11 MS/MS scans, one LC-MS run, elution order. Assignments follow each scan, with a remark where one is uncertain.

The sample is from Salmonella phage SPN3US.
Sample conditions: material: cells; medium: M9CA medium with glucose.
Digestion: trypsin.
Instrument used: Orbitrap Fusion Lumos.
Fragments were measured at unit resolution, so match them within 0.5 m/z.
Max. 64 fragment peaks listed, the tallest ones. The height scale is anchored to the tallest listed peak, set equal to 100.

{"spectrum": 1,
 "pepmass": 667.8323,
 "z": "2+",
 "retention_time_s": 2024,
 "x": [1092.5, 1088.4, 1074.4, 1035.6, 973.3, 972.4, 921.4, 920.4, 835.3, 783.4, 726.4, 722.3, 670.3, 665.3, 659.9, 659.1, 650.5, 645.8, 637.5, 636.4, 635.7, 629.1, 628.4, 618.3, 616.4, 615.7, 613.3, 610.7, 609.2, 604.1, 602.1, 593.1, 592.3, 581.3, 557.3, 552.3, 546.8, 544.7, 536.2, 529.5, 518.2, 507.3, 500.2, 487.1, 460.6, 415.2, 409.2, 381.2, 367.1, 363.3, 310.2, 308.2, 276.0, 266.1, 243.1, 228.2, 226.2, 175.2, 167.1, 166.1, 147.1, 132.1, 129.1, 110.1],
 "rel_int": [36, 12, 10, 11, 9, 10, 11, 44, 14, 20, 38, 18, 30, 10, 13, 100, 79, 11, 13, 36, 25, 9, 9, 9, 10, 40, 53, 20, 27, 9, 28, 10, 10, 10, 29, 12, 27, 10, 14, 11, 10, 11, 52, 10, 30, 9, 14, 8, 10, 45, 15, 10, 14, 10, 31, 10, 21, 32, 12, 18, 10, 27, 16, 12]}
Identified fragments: y1 at 175.2 | y2 at 276.0 | y3 at 363.3 | y4 at 500.2 | y5 at 613.3 | y6 at 726.4 | y7 at 920.4 | y8 at 1035.6 | y8²⁺ at 518.2 | y9 at 1092.5 | y9²⁺ at 546.8 | y10²⁺ at 610.7 | b2 at 243.1 | b4 at 415.2 | b5 at 609.2 | b6 at 722.3 | b7 at 835.3 | b8 at 972.4 | b2-NH3 at 226.2 | a5 or b10²⁺ at 581.3 | precursor-H2O²⁺ at 659.1 | H immonium at 110.1 | y7 iso1 at 921.4
Call: NQGDH(cam)LLHSTR (0.75)

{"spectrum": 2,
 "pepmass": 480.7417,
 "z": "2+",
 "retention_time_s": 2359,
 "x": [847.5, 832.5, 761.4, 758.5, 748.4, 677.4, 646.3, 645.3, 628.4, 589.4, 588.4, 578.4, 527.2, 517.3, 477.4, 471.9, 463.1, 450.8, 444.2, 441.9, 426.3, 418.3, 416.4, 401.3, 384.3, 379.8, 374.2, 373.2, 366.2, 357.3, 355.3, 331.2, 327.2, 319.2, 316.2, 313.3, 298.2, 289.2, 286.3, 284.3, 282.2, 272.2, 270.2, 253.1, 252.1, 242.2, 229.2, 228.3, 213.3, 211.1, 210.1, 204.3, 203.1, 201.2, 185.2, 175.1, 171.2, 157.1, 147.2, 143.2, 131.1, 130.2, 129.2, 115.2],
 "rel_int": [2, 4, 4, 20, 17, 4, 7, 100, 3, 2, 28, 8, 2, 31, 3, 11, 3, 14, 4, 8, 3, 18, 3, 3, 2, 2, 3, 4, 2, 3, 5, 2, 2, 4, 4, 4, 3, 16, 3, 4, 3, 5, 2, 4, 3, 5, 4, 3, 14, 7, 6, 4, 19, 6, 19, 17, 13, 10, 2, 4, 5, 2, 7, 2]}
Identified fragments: y2 at 289.2 | y3 at 418.3 | y4 at 517.3 | y5 at 588.4 | y6 at 645.3 | y7 at 758.5 | b2 at 203.1 | b3 at 316.2 | b4 at 373.2 | b5 at 444.2 | y1-H2O at 157.1 | y2-NH3 at 272.2 | y3-NH3 at 401.3 | y6-NH3 at 628.4 | b2-H2O at 185.2 | b3-H2O at 298.2 | b4-H2O at 355.3 | b5-H2O at 426.3 | y1 or a2 at 175.1 | precursor-H2O²⁺ at 471.9 | y5 iso1 at 589.4 | y6 iso1 at 646.3
Call: SDLGAVQ(deam)NR (0.80); alternatively SDLGAVQN(deam)R (0.20)
Localization is not certain.

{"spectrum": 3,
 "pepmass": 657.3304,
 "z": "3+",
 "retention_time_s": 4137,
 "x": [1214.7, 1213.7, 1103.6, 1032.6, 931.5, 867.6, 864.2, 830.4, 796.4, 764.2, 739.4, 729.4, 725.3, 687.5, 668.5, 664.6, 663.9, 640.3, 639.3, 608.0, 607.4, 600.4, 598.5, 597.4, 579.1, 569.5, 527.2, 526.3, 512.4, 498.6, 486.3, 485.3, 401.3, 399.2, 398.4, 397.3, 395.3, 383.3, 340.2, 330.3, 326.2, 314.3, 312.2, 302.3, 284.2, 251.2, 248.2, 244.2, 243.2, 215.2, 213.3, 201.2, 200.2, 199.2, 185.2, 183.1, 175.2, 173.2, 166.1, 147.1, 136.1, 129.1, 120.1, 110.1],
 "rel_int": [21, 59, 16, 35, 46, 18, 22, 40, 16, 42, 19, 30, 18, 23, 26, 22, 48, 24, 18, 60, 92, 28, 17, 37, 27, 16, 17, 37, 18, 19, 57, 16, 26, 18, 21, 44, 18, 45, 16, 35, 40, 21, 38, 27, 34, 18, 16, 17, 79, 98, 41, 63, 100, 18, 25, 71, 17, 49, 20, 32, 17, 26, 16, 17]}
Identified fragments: y1 at 147.1 | y4 at 485.3 | y4²⁺ at 243.2 | y5 at 600.4 | y6 at 729.4 | y7 at 830.4 | y8 at 931.5 | y9 at 1032.6 | y10 at 1103.6 | b2 at 200.2 | b7 at 725.3 | b8 at 796.4 | b9 at 867.6 | y1-H2O at 129.1 | b2-NH3 at 183.1 | b4-NH3 at 395.3
Call: AQPDLAEAAATTTEN(deam)PLQK (0.55); alternatively AQPDLAEAAATTTENPLQ(deam)K (0.40)
Localization is not certain.

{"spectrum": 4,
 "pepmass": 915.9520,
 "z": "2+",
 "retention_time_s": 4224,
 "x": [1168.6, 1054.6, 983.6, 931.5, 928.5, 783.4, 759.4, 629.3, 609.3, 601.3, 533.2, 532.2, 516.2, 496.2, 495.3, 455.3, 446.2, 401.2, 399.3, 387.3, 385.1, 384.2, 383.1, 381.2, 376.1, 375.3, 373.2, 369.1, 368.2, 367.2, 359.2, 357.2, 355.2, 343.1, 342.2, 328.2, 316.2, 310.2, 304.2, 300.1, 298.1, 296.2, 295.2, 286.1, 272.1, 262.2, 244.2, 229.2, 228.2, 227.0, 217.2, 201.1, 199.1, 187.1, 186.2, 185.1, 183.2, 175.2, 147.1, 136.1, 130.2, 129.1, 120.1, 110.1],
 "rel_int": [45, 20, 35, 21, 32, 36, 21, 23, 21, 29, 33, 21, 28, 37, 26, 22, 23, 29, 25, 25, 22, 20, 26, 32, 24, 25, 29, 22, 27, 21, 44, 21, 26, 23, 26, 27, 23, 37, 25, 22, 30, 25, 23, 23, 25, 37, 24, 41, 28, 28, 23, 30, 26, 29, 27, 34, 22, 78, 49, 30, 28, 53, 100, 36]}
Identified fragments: y2 at 310.2 | y3 at 381.2 | y4 at 496.2 | y5 at 609.3 | y7 at 783.4 | y9 at 983.6 | y10 at 1054.6 | y11 at 1168.6 | b2 at 175.2 | y1-H2O at 129.1 | b5-H2O at 532.2 | b5-NH3 at 533.2 | b7-H2O at 759.4 | y1 or a2 at 147.1 | F immonium at 120.1 | Y immonium at 136.1
Call: SSFNNINASISSIN(deam)AYK (0.98)

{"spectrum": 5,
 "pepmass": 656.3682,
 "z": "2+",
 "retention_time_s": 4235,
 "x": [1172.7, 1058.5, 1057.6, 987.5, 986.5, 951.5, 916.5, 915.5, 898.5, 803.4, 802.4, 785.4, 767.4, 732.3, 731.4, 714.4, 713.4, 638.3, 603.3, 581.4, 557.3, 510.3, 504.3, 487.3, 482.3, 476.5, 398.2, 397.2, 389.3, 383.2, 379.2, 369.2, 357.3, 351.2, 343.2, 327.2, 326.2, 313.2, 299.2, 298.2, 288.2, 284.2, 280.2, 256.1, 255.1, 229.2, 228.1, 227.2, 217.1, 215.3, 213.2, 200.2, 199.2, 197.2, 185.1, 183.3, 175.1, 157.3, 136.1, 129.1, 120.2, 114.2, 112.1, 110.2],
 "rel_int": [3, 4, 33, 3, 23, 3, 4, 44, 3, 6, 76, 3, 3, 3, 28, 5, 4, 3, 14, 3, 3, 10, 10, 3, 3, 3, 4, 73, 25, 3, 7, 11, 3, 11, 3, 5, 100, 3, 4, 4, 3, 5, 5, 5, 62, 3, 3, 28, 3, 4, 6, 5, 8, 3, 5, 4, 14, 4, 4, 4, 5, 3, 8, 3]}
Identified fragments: y1 at 175.1 | y2 at 288.2 | y3 at 389.3 | y4 at 504.3 | y5 at 603.3 | y6 at 731.4 | y7 at 802.4 | y8 at 915.5 | y9 at 986.5 | y10 at 1057.6 | y11 at 1172.7 | b2 at 255.1 | b3 at 326.2 | b4 at 397.2 | b5 at 510.3 | b6 at 581.4 | y4-NH3 at 487.3 | y6-H2O at 713.4 | y6-NH3 at 714.4 | y7-NH3 at 785.4 | y8-NH3 at 898.5 | b4-H2O at 379.2 | a1 at 112.1 | a2 at 227.2 | a3 at 298.2 | a4 at 369.2 | a5 at 482.3 | b4 iso1 at 398.2 | y6 iso1 at 732.3 | y7 iso1 at 803.4 | y8 iso1 at 916.5 | y9 iso1 at 987.5 | y10 iso1 at 1058.5
Call: (+26)-IDAALAQVDTLR (0.90)

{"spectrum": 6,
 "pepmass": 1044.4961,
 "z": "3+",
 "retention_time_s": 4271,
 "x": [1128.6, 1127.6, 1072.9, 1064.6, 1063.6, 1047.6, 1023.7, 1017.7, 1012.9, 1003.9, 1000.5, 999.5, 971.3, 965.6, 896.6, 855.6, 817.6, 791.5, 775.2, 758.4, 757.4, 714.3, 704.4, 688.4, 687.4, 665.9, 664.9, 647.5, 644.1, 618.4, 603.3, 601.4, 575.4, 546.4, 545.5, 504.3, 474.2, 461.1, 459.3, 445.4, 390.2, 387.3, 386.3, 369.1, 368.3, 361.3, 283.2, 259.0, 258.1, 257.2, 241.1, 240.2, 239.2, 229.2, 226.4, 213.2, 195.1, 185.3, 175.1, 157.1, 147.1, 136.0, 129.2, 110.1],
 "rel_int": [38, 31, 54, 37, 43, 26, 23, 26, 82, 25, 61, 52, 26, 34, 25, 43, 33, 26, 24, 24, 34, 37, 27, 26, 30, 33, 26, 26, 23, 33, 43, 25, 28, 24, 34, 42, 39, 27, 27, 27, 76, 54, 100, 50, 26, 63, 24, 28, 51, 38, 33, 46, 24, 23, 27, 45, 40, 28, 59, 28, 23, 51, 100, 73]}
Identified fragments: y1 at 175.1 | y3 at 361.3 | y4 at 474.2 | y10 at 1063.6 | y12²⁺ at 664.9 | y17²⁺ at 965.6 | y17³⁺ at 644.1 | y19²⁺ at 1072.9 | b2 at 257.2 | b2²⁺ at 129.2 | b3 at 386.3 | b7²⁺ at 445.4 | b16²⁺ at 971.3 | y1-H2O at 157.1 | b2-H2O at 239.2 | b2-NH3 at 240.2 | b3-H2O at 368.3 | b6-H2O at 757.4 | a2 at 229.2 | y5 or b9²⁺ at 545.5 | H immonium at 110.1 | Y immonium at 136.0
Call: KQEPYENVTLDVEEQ(deam)HQGSVM(ox)QALGER (0.35); alternatively KQEPYENVTLDVEEQHQGSVM(ox)Q(deam)ALGER (0.25); alternatively KQEPYENVTLDVEEQHQGSVM(ox)QALGER with an M+1 precursor (0.25); alternatively KQEPYENVTLDVEEQHQ(deam)GSVM(ox)QALGER (0.10)

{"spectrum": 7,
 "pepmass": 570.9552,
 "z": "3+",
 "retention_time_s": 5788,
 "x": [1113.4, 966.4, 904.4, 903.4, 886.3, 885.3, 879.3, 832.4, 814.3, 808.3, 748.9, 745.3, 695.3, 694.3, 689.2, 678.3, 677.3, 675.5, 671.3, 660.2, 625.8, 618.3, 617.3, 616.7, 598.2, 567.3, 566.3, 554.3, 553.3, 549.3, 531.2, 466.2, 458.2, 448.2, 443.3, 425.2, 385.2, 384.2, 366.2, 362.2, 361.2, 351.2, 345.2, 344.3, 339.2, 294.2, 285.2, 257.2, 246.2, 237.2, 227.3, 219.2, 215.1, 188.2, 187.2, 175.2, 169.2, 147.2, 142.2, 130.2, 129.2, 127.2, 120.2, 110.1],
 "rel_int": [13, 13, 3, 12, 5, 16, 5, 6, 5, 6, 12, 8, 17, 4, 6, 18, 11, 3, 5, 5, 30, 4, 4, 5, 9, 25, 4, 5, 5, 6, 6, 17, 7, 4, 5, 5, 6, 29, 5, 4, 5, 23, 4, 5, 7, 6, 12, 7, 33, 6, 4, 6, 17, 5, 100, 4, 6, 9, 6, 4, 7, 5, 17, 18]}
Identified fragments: y1 at 147.2 | y2 at 294.2 | y3 at 351.2 | y4 at 466.2 | y5 at 567.3 | y6 at 695.3 | y7 at 808.3 | y8 at 879.3 | y9 at 966.4 | y10 at 1113.4 | y11²⁺ at 625.8 | y12²⁺ at 675.5 | y13²⁺ at 748.9 | b2 at 215.1 | b5 at 598.2 | b6 at 745.3 | b7 at 832.4 | b8 at 903.4 | y4-H2O at 448.2 | y5-H2O at 549.3 | y6-H2O at 677.3 | y6-NH3 at 678.3 | b8-H2O at 885.3 | a2 at 187.2 | H immonium at 110.1 | F immonium at 120.2 | b8-H2O iso1 at 886.3 | b8 iso1 at 904.4
Call: DVFVHFSAIQTN(deam)GFK (0.99)

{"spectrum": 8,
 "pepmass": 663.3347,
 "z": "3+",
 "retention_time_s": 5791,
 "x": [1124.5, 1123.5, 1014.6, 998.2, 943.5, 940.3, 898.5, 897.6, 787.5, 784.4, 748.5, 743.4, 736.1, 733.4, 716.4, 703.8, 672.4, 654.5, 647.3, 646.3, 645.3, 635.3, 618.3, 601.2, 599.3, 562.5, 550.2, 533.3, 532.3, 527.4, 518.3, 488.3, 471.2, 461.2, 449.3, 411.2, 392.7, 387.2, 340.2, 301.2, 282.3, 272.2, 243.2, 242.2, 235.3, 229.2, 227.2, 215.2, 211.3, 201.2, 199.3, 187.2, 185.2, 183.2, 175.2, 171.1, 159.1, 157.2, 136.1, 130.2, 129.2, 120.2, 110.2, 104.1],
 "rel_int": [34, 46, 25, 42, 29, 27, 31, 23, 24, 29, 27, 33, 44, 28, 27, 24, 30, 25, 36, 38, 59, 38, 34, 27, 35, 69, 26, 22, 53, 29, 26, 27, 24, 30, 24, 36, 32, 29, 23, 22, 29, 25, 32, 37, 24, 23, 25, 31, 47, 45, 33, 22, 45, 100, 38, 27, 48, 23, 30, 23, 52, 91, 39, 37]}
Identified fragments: y1 at 175.2 | y4 at 461.2 | y5 at 532.3 | y6 at 645.3 | y7 at 716.4 | y8 at 787.5 | b2 at 301.2 | b8²⁺ at 471.2 | b10²⁺ at 601.2 | b12²⁺ at 672.4 | y1-H2O at 157.2 | y2-NH3 at 272.2 | H immonium at 110.2 | F immonium at 120.2 | Y immonium at 136.1 | y5 iso1 at 533.3
Call: HYPLEADN(deam)IFAAIAATNR (0.85)

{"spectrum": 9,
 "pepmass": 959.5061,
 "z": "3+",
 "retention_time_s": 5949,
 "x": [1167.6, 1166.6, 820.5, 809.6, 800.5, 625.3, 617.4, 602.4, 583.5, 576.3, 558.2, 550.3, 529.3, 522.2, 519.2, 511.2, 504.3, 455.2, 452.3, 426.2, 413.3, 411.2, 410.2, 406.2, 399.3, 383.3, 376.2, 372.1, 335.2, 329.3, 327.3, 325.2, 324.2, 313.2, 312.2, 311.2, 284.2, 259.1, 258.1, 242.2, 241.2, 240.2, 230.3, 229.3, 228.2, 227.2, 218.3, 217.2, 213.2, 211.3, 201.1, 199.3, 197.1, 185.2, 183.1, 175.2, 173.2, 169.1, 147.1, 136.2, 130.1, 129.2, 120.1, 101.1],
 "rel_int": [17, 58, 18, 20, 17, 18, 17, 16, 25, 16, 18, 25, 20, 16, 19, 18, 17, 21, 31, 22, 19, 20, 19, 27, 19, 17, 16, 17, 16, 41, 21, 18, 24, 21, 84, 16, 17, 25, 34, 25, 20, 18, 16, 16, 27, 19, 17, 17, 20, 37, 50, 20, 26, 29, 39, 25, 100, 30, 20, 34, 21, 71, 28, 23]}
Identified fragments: y1 at 147.1 | y3 at 335.2 | y5 at 550.3 | y10 at 1166.6 | y14²⁺ at 809.6 | b2 at 201.1 | b3 at 329.3 | b5 at 529.3 | y1-H2O at 129.2 | b2-H2O at 183.1 | b3-H2O at 311.2 | b3-NH3 at 312.2 | b5-H2O at 511.2 | a2 at 173.2 | y10 iso1 at 1167.6
Call: SLQEAVM(ox)EEIIKPILPSEW(kyn)LNTSTK (0.35)

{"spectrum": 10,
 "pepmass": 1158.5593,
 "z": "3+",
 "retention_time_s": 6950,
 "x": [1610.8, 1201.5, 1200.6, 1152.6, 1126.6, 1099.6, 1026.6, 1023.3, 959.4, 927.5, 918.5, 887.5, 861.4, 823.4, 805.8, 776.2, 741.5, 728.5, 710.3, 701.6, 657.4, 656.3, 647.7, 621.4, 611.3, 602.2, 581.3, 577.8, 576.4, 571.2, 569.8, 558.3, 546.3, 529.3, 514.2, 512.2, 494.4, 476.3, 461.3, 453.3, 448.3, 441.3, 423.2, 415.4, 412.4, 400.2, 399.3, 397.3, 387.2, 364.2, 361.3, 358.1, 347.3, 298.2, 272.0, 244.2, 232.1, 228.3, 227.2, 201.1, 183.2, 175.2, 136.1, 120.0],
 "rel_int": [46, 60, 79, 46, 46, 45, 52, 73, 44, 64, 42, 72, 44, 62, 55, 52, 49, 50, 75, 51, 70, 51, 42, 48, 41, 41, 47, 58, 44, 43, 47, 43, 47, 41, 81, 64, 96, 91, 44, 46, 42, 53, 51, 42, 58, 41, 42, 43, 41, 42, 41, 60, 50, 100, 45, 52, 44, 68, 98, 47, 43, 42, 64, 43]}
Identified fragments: y1 at 175.2 | y3 at 453.3 | y3²⁺ at 227.2 | y4 at 581.3 | y5 at 710.3 | y6 at 823.4 | y6²⁺ at 412.4 | y8 at 1099.6 | y9 at 1200.6 | y13 at 1610.8 | y14²⁺ at 887.5 | b3 at 399.3 | b4 at 514.2 | b5 at 571.2 | b8 at 927.5 | b9 at 1026.6 | b10²⁺ at 577.8 | precursor-H2O³⁺ at 1152.6 | Y immonium at 136.1 | y9 iso1 at 1201.5
Call: RIEDGIN(deam)QVQC(cam)SVAEYPEAITYLLEQYDR (0.65); alternatively RIEDGINQ(deam)VQC(cam)SVAEYPEAITYLLEQYDR (0.30)
Localization is not certain.

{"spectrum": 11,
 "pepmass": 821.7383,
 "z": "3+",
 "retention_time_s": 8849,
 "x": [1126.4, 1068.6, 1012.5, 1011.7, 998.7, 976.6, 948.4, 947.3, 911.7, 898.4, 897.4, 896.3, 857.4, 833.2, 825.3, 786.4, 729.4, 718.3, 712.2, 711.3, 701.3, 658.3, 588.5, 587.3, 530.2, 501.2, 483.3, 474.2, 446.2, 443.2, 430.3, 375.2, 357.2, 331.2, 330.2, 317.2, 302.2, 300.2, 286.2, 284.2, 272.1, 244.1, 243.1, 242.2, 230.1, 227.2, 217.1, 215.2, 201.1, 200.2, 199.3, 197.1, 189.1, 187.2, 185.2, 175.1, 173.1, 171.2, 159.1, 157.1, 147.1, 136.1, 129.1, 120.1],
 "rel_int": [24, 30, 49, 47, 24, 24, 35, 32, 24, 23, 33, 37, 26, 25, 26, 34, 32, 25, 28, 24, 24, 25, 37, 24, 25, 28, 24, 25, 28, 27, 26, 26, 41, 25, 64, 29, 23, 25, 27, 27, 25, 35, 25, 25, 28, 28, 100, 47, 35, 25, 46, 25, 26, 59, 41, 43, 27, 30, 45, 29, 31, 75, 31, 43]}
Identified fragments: y3 at 300.2 | y5 at 530.2 | y7 at 718.3 | b4 at 501.2 | b12²⁺ at 658.3 | b4-H2O at 483.3
Call: QQIMQTMQAGVVSGGEVTSTEPAL with an M+1 precursor (0.60)